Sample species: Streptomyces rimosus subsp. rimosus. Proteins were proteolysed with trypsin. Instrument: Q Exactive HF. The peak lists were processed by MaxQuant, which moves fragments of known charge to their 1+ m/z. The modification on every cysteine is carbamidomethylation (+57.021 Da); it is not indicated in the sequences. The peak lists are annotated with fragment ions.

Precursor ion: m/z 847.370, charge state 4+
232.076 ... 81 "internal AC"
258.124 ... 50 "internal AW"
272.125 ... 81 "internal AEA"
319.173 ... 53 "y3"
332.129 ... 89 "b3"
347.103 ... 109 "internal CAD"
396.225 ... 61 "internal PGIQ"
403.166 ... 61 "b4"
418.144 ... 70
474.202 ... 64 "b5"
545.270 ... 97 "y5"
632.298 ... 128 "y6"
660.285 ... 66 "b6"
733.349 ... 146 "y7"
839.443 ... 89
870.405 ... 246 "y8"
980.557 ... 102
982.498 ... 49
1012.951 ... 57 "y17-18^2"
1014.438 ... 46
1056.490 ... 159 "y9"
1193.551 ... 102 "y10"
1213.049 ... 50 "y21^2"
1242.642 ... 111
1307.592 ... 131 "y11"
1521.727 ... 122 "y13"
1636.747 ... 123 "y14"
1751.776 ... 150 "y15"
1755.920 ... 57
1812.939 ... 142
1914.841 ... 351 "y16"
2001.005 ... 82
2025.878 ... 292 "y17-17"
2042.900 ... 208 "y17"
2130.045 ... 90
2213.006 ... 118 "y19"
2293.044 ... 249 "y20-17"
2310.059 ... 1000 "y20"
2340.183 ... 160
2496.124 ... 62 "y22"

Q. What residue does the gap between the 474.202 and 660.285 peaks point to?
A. Taking the difference yields 186.083, in agreement with tryptophan (W), residue mass 186.079.

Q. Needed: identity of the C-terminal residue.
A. R = arginine.

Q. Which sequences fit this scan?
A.
1. MAEAAWACADPGIQYDDTINHWHTSPESGR - 99%